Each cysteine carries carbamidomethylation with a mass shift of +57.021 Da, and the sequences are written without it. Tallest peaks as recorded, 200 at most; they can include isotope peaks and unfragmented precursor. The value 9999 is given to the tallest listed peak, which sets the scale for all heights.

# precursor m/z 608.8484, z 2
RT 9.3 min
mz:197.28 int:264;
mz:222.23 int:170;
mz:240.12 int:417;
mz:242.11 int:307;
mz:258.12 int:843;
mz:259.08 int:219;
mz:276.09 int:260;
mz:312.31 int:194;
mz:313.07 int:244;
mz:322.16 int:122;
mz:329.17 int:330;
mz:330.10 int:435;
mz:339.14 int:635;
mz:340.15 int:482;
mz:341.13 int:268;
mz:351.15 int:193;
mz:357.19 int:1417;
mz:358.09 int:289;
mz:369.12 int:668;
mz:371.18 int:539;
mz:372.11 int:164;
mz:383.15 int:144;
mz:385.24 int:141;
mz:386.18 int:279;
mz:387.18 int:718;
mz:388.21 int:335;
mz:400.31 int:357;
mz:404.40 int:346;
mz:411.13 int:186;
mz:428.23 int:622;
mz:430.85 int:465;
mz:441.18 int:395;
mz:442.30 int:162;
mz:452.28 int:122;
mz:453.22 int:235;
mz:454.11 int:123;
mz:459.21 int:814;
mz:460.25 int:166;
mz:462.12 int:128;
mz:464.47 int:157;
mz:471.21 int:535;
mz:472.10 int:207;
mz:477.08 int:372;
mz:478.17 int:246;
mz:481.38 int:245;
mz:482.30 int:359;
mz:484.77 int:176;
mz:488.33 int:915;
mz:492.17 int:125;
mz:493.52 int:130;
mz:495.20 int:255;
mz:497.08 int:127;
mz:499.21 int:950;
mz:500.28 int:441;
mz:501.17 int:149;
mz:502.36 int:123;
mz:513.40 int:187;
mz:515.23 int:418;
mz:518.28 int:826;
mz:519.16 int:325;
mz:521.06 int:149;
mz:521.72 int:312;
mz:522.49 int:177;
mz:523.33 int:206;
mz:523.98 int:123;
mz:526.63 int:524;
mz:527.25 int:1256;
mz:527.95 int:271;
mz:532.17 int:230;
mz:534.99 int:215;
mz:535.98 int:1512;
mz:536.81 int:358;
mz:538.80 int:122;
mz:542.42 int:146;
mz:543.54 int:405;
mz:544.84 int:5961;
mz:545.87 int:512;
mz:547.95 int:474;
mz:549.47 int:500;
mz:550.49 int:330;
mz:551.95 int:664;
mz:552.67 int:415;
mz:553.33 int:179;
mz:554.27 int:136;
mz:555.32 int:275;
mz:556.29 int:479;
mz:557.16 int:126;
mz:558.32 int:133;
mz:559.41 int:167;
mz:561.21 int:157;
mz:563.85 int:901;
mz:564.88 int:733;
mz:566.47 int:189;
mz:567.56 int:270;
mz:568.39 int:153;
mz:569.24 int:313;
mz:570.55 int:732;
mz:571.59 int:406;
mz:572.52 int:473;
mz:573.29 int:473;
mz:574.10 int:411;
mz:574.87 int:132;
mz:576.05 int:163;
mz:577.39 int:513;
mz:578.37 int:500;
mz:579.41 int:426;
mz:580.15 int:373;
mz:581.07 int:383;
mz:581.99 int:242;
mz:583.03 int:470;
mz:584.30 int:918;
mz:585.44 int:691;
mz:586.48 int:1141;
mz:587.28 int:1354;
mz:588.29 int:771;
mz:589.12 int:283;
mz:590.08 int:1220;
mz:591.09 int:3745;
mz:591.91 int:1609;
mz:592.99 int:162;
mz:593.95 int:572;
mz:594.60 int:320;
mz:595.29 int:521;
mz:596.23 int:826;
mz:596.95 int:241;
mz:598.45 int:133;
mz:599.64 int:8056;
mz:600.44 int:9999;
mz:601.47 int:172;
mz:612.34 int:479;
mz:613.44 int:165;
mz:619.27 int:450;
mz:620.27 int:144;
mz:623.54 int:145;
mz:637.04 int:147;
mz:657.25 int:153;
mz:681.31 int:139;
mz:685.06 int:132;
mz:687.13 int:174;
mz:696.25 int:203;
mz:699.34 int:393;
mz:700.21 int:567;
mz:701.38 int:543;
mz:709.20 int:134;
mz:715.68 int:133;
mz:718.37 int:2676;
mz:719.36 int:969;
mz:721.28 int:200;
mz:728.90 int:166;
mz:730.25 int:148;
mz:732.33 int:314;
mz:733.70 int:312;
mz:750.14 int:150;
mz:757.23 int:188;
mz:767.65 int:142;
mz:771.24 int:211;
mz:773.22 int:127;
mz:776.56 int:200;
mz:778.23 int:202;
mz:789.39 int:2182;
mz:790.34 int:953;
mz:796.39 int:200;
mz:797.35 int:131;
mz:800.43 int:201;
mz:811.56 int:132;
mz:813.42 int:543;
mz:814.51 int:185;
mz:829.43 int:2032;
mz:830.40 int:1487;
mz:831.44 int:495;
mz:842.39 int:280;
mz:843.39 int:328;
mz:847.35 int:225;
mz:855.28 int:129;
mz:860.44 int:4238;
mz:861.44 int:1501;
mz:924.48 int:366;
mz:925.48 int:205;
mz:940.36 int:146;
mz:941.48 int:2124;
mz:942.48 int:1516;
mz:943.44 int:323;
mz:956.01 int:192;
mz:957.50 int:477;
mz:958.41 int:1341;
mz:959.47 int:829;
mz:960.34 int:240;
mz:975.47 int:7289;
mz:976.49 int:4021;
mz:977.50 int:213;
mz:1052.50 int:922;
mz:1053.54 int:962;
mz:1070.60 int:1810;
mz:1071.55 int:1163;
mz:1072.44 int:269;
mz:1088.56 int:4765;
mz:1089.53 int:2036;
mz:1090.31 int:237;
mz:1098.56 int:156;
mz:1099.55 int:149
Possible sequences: {"KIDAAISNKEK": "firm, 99%"}
Monoisotopic mass: 1215.6823 Da; Error: -0.0 ppm; Bonds covered: 10 of 10; Protein match: Stromelysin-1 (Mmp3, P28862); Residues: 387-397; Taxon: Mus musculus; Neutral mass: 1215.682 Da
Ions assigned: precursor-18^2 = 599.64, y9 = 975.47, y10^2 = 544.84, y10 = 1088.56, y8 = 860.44, y9 iso1 = 976.49, y6 = 718.37, y7 = 789.39, b9 = 941.48, y10 iso1 = 1089.53, b10 = 1070.60, b9 iso1 = 942.48, b10^2 or y10-18^2 = 535.98, y8 iso1 = 861.44, b3 = 357.19, y5-18 = 587.28, y9-17 = 958.41, y6 iso1 = 719.36, b10-17 = 1053.54, y7 iso1 = 790.34, b5 = 499.21, b10-18 = 1052.50, a6 = 584.30, y9^2 = 488.33, y2-18 = 258.12, y9-17 iso1 = 959.47, y4 = 518.28, y3-17 = 387.18, b3-18 = 339.14, b4 = 428.23, b8 = 813.42, b6-17 = 595.29, b6 = 612.34, y9-18 = 957.50, b7 = 699.34, b9-17 = 924.48, a3 = 329.17, y8-17 = 843.39, y4 iso1 = 519.16, b2 = 242.11, b3 iso1 = 358.09, y2 = 276.09, b9-17 iso1 = 925.48, b8-17 = 796.39, b8 iso1 = 814.51, b6 iso1 = 613.44, b8-17 iso1 = 797.35

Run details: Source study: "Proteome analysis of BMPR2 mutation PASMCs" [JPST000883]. This sample is of Mus musculus origin. Enzyme: trypsin. Acquisition was done on Orbitrap Fusion ETD. Fragment m/z values are accurate only to about 0.5.